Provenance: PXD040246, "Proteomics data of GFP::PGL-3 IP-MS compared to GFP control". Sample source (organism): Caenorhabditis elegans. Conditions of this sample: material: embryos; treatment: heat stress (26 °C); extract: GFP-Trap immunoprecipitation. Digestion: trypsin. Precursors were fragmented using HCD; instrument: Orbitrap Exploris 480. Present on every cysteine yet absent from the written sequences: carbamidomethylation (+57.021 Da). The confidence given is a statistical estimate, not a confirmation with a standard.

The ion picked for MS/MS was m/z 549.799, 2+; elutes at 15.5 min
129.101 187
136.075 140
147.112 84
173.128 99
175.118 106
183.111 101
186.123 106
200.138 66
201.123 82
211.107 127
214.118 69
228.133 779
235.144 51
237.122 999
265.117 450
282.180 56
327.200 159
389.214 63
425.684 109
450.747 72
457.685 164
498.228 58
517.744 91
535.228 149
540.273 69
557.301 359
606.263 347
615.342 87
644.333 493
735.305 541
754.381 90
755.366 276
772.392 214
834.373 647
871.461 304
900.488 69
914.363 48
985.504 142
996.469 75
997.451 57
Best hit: INVQSPANQK, 0.99
Monoisotopic mass: 1097.5829 Da
Intensity explained: 42%
Cleavages seen: 7 of 9
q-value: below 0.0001
Protein match: Nuclear pore complex protein 14 (npp-14, Q17602)
Residues: 185-194
Organism: Caenorhabditis elegans
Neutral mass: 1097.583 Da
Residues the ladder does not order: P6-A7, N8-Q9
Ion assignments:
b2: 228.133
y6: 644.333
y5: 557.301
y8: 871.461
y7-NH3: 755.366
y7: 772.392
y1-H2O: 129.101
b3: 327.200
y9: 985.504
b2-NH3: 211.107
y7-H2O: 754.381
y1: 147.112
y5-NH3: 540.273
a2: 200.138
y3: 389.214